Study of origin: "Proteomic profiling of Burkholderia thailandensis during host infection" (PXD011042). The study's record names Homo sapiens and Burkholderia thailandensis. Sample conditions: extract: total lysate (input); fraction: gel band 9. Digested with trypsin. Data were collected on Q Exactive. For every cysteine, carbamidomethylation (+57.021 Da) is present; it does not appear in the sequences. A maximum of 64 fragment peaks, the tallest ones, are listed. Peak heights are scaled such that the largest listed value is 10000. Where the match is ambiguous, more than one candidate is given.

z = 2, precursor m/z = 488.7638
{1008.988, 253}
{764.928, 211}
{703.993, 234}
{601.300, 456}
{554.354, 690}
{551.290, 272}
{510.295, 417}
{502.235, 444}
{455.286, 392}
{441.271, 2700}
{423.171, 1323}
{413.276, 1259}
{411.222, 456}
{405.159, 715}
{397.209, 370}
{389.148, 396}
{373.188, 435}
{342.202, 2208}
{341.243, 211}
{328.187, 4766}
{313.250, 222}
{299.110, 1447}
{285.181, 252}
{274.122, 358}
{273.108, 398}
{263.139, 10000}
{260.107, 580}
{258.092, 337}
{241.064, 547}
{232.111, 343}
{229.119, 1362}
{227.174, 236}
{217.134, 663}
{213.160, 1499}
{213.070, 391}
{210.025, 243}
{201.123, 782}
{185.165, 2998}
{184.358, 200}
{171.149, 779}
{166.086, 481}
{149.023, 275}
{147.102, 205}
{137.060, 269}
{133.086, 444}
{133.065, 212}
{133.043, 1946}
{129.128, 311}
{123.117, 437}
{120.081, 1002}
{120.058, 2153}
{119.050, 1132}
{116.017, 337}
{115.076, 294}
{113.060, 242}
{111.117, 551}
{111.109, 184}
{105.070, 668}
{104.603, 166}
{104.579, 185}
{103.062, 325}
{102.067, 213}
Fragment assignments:
166.09  y1 +F
263.14  y2 +P
423.17  y3 +C
213.16  b2 +VI
328.19  b3 +D
441.27  b4 +L
554.35  b5 +I
405.16  y3-H2O
185.17  a2
413.28  a4
201.12  int. ID-CO
227.17  int. LI
229.12  int. ID
258.09  int. CP
274.12  int. IC
342.20  int. IDL
455.29  int. IDLI
502.24  int. DLIC
120.08  imm. F
133.04  imm. C(cam)
Candidates:
1. VIDLICPF (prob. 0.99)
Mods: only the fixed ones; Chemical formula: C46H73N9O12S; Monoisotopic mass: 975.5099 Da; Mass error: +3.2 ppm; Stretches of unproven order: V1-I2